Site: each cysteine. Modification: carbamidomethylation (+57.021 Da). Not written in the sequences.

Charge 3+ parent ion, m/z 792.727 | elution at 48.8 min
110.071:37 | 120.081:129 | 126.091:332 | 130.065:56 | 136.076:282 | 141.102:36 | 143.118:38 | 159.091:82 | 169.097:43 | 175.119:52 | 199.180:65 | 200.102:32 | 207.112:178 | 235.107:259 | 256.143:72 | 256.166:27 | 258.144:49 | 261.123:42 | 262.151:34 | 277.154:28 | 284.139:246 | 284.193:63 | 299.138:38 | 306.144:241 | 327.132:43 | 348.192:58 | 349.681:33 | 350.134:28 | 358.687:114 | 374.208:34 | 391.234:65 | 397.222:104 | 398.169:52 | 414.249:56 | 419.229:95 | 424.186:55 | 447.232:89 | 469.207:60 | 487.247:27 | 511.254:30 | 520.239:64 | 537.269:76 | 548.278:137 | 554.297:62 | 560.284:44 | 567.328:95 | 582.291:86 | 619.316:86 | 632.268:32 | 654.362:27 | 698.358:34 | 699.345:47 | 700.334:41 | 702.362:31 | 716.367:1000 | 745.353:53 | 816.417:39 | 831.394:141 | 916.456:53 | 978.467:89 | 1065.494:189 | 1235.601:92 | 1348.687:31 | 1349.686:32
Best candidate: YAALYYPWIK(+42.01)SFDPATGQSR (prob. 99%)
Theoretical neutral mass: 2375.1586 Da | Cleavages seen: 16 of 19 | Source protein: Phage tail sheath family protein (SCO4253, Q9L0N8) | Protein positions: 325-344 | Order not shown by the fragments: Y1-A2, P7-W8, G17-Q18
Annotation: y1 at 175.12, y2 at 262.15, y4 at 447.23, y5 at 548.28, y6 at 619.32, y7 at 716.37, y7++ at 358.69, y8 at 831.39, y9 at 978.47, y10 at 1065.49, y11 at 1235.60, y12 at 1348.69, y14++ at 816.42, b2 at 235.11, b3 at 306.14, b4 at 419.23, b5 at 582.29, b6 at 745.35, y7-H2O at 698.36, y7-NH3 at 699.35, y7-H2O++ at 349.68, a2 at 207.11, a4 at 391.23, a5 at 554.30, int. PA-CO at 141.10, int. PA at 169.10, int. PW-CO at 256.14, int. AAL at 256.17, int. K(+42.01)S at 258.14, int. YP at 261.12, int. LY at 277.15, int. PW at 284.14, int. YY-CO at 299.14, int. YY at 327.13, int. ALY at 348.19, int. SFD at 350.13, int. PWI at 397.22, int. YYP at 424.19, int. ALYY at 511.25, int. K(+42.01)SFD at 520.24, int. LYYP at 537.27, int. YPWI at 560.28, int. PWIK(+42.01) at 567.33, int. PWIK(+42.01)S at 654.36, F immonium at 120.08, K(ac)-NH3 immonium at 126.09, Y immonium at 136.08, K(ac) immonium at 143.12, W immonium at 159.09, y12 13C at 1349.69

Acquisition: Species of origin: Streptomyces coelicolor. Enzyme: trypsin. Precursors were fragmented using HCD; instrument: Q Exactive HF-X.